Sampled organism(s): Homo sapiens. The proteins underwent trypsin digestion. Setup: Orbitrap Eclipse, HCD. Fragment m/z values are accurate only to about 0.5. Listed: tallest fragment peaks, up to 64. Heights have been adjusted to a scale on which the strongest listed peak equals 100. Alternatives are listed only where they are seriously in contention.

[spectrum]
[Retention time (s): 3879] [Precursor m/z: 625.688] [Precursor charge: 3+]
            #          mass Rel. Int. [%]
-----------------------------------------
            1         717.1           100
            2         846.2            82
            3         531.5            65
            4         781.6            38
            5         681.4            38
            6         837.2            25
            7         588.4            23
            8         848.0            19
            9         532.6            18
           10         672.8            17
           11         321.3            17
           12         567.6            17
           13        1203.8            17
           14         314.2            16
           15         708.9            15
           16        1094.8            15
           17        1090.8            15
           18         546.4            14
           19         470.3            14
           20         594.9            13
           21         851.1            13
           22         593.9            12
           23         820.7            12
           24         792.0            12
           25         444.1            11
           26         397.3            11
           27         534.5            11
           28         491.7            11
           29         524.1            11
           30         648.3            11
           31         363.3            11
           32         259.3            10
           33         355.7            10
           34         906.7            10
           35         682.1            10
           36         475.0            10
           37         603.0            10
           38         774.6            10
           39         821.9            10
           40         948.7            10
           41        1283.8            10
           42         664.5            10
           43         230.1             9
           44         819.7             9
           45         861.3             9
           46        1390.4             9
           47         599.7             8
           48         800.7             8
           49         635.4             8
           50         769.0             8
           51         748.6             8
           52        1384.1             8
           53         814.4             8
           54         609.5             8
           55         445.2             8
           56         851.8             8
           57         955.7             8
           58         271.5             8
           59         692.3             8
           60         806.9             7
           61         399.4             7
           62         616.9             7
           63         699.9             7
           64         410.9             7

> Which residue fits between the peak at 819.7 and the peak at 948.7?
The step is 129.0; glutamate (E) has residue mass 129.0 and matches it.

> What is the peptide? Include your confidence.
ALEEANADLEVK[+304.2071]IR (0.99)

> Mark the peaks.
819.7 (y4) | 948.7 (y5) | 475.0 (y5++) | 531.5 (y6++) | 681.4 (y9++) | 717.1 (y10++) | 781.6 (y11++) | 846.2 (y12++) | 314.2 (b3) | 814.4 (b8) | 851.1 (b13++) | 837.2 (y12-H2O++)

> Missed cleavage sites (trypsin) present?
Yes: after K12 (1 in all).

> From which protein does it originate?
Keratin, type I cytoskeletal 14 (KRT14, P02533), residues 135 to 148 (not unique: other genes encoding it, 2).

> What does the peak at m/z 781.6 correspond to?
mz=781.6; ion=y11++; description=the last 11 residues (EANADLEVKIR), charge 2+